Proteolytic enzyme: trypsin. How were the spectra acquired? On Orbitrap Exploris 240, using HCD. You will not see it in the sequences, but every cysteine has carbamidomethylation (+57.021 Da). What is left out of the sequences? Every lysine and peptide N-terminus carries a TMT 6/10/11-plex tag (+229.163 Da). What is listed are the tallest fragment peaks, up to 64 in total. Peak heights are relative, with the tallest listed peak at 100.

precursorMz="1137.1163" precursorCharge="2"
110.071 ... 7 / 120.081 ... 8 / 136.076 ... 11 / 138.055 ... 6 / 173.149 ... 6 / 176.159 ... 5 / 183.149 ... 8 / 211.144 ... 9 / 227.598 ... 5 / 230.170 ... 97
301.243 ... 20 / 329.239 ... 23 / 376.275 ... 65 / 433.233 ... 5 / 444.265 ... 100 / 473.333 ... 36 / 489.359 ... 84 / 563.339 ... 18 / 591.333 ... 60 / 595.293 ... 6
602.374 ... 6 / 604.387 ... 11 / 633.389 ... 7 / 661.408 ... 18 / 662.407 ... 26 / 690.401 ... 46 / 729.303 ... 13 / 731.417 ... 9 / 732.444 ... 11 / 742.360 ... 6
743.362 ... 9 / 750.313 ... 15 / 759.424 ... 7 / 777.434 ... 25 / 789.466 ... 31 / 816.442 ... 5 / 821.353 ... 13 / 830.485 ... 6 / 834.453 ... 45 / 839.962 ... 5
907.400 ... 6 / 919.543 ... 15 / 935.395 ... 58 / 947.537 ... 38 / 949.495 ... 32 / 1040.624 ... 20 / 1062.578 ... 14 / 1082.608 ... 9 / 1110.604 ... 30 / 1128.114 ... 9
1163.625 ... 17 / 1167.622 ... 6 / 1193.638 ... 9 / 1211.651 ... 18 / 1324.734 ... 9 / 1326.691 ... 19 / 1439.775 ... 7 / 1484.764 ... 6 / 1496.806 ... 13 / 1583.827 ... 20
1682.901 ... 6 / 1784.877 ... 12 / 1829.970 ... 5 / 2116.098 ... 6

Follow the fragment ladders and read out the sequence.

The uncharged mass of the precursor at m/z 1137.1163 (2+) is 2272.218 Da.

Starting from water plus a proton (19.018), the y series reads from the C-terminus:
y1 376.275: +357.257 = K(+229.16)
y2 489.359: +113.084 = L/I
y3 604.387: +115.028 = D
y4 661.408: +57.021 = G
y5 732.444: +71.036 = A
y6 789.466: +57.022 = G
y7 949.495: +160.029 = C(+57.02)
y8 1062.578: +113.083 = L/I
y9 1163.625: +101.047 = T
y10 1326.691: +163.066 = Y
y11 1439.775: +113.084 = L/I
y12 1496.806: +57.031 = G
y13 1583.827: +87.021 = S
y14 1682.901: +99.074 = V
y15 1829.970: +147.069 = F
How far from the last y ion to MH+? 443.26 = a gap consistent with D + V, after taking off the terminal +229.16

Reading the b ions from the N-terminus, with a proton (1.007) as the start:
b1 329.239: +328.232 = V with the terminal +229.16
b2 444.265: +115.026 = D
b3 591.333: +147.068 = F
b4 690.401: +99.068 = V
b5 777.434: +87.033 = S
b6 834.453: +57.019 = G
b7 947.537: +113.084 = L/I
b8 1110.604: +163.067 = Y
b9 1211.651: +101.047 = T
b10 1324.734: +113.083 = L/I
b11 1484.764: +160.030 = C(+57.02)
b 1784.877: +300.113 = a gap consistent with H + Y, or N + W
Delta (MH+ - H2O - last b): 470.34 = a gap consistent with K(+229.16) + L/I

We match the spectrum to VDFVSGLYTLCGAGDIK, calculated mass 2272.218 Da. The masses do not tell L from I, so that choice is not read from the ladders.

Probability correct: 99%
Ion assignments: 120.081 is immonium F, 136.076 is immonium Y, 230.170 is intact tag, 301.243 is a(1), 329.239 is b(1), 376.275 is y(1), 444.265 is b(2), 489.359 is y(2), 563.339 is a(3), 591.333 is b(3), 604.387 is y(3), 661.408 is y(4), 662.407 is a(4), 690.401 is b(4), 732.444 is y(5), 759.424 is b(5)-H2O, 777.434 is b(5), 789.466 is y(6), 816.442 is b(6)-H2O, 834.453 is b(6), 919.543 is a(7), 947.537 is b(7), 949.495 is y(7), 1062.578 is y(8), 1082.608 is a(8), 1110.604 is b(8), 1128.114 is p-H2O^2, 1163.625 is y(9), 1193.638 is b(9)-H2O, 1211.651 is b(9), 1324.734 is b(10), 1326.691 is y(10), 1439.775 is y(11), 1484.764 is b(11), 1496.806 is y(12), 1583.827 is y(13), 1682.901 is y(14), 1784.877 is b(15), 1829.970 is y(15)
Probable co-eluting peptide: CCAEANPPACYGTVLAEFQPLVEEPK, charge 3, m/z 1136.90; its peaks: 602.374 is y(3), 731.417 is y(4), 750.313 is b(4), 821.353 is b(5), 830.485 is y(5), 935.395 is b(6), 1040.624 is y(7)